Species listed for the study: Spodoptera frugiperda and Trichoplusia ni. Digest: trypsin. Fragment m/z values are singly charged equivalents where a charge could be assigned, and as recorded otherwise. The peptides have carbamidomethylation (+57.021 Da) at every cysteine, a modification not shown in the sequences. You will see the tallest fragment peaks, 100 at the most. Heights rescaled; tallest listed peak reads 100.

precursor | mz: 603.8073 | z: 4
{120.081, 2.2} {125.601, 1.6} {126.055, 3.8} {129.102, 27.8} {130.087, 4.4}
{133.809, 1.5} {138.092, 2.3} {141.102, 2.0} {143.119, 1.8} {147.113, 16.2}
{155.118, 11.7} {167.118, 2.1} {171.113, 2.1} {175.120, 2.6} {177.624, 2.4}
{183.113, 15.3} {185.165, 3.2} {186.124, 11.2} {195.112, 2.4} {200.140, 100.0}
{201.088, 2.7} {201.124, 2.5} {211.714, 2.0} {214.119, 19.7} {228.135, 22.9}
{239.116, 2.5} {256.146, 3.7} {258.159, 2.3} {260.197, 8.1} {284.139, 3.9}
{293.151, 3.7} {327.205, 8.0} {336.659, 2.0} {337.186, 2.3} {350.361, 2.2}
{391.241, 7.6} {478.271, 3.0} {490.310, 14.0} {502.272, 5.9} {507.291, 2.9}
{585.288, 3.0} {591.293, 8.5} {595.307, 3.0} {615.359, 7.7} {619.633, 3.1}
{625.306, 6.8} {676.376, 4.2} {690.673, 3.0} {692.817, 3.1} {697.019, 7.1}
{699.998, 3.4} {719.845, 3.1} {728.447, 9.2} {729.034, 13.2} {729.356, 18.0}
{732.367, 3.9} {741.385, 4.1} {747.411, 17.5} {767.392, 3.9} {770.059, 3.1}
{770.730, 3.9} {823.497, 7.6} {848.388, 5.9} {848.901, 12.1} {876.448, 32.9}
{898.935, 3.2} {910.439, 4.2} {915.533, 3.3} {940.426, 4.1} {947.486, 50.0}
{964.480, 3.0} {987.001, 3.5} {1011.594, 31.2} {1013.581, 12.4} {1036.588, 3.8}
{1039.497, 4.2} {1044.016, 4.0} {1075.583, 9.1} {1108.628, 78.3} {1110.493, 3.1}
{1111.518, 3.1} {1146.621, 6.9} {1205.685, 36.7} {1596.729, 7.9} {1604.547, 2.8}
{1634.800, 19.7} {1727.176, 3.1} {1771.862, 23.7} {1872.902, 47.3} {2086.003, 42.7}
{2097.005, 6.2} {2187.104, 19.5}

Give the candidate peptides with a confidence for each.
NLVNVTHTEEEAKAEAADVMIK
Chance of being right: 0.99

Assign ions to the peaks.
y1-18 129.102, y1-17 130.087, y1 147.113, int. VT-18 183.113, int. VN-28 186.124, a2 200.140, int. EA 201.088, int. VT 201.124, int. VN 214.119, b2 228.135, int. TH 239.116, y2 260.197, b3 327.205, y3 391.241, y4 490.310, y16^3 591.293, y6 676.376, y20^3 729.034, y7 747.411, y14^2 767.392, y8 876.448, y9 947.486, y10 1075.583, y11 1146.621, y15 1634.800, y16 1771.862, y17 1872.902, y19 2086.003

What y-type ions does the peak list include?
y1, y2, y3, y4, y6, y7, y8, y9, y10, y11, y14, y15, y16, y17, y19 and y20.